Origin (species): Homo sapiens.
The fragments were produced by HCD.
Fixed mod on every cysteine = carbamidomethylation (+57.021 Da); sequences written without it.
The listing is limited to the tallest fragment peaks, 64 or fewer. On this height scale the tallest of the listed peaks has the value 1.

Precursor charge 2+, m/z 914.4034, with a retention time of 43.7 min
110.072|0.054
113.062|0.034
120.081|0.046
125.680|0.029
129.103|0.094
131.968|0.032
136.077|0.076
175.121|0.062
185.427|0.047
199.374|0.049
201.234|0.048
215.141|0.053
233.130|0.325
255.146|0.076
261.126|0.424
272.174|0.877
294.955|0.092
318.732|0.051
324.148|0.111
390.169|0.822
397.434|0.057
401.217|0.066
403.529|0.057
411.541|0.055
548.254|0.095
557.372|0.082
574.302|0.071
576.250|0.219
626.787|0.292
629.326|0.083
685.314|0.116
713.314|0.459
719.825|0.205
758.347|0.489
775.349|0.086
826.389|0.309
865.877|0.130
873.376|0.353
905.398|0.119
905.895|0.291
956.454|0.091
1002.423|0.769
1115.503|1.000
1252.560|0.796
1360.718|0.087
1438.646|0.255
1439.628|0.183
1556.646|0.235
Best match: PYEWHLEDNNEEPR
Confidence in the match: 99%
Elemental formula: C80H110N22O28
Precursor mass error: +3.4 ppm
Explained intensity: 87%
Protein: Glutamate receptor 3 (GRIA3, P42263)
Taxon: Homo sapiens
Ion assignments: [(1115.50, "y9"), (272.17, "y2"), (390.17, "b3"), (1252.56, "y10"), (1002.42, "y8"), (758.35, "y6"), (713.31, "b5"), (261.13, "b2"), (873.38, "y7"), (233.13, "a2"), (826.39, "b6"), (626.79, "y10^2"), (905.90, "precursor-NH3^2"), (1438.65, "y11"), (1556.65, "b12"), (576.25, "b4"), (719.83, "y11^2"), (865.88, "y13^2"), (905.40, "precursor-H2O^2"), (685.31, "a5"), (324.15, "internal-WH"), (548.25, "a4"), (775.35, "y12-H2O^2"), (255.15, "y2-NH3"), (136.08, "imm. Y"), (401.22, "y3"), (175.12, "y1"), (110.07, "imm. H")]